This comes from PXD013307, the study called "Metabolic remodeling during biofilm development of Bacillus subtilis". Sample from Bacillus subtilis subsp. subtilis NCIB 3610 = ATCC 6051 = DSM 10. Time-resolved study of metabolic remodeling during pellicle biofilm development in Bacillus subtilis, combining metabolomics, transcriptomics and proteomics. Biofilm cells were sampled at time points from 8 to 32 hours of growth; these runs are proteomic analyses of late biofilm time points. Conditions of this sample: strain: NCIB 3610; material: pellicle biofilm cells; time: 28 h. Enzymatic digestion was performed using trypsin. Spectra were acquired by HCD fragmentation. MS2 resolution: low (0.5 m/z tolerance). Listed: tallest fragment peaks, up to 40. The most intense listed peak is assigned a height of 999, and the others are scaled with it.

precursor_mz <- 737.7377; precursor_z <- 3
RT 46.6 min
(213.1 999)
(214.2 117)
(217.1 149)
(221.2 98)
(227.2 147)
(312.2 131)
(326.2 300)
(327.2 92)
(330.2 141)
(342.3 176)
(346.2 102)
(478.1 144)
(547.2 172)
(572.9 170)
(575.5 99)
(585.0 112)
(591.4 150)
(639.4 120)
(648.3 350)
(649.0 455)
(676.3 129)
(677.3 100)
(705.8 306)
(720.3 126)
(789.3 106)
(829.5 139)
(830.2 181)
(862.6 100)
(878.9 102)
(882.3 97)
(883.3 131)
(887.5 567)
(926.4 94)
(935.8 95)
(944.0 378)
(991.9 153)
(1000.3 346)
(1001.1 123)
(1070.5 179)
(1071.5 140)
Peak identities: 213.1 b2, 326.2 b3, 547.2 y4, 639.4 y11-18^2, 648.3 y11^2, 676.3 y5, 705.8 y12^2, 789.3 y6, 829.5 y14^2, 926.4 y7, 1000.3 y17^2, 1070.5 y9, 1071.5 y9 13C
Candidate: IVILDTFNPQGSHLEIMRK
Estimated probability: 0.99
PTMs: none | Elemental formula: C99H163N27O28S | Monoisotopic mass: 2210.1882 Da | Error: +1.4 ppm | Share of listed intensity explained: 43% | Backbone bonds with an ion: 10 of 18 | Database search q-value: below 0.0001 | Protein: Uncharacterized protein YxbB (yxbB, P46326) | Location: 137-155 | Taxon: Bacillus subtilis | Residues whose order the peaks leave open: I1-V2, L4-D5, T6-F7, P9-Q10, G11-S12, I16-K19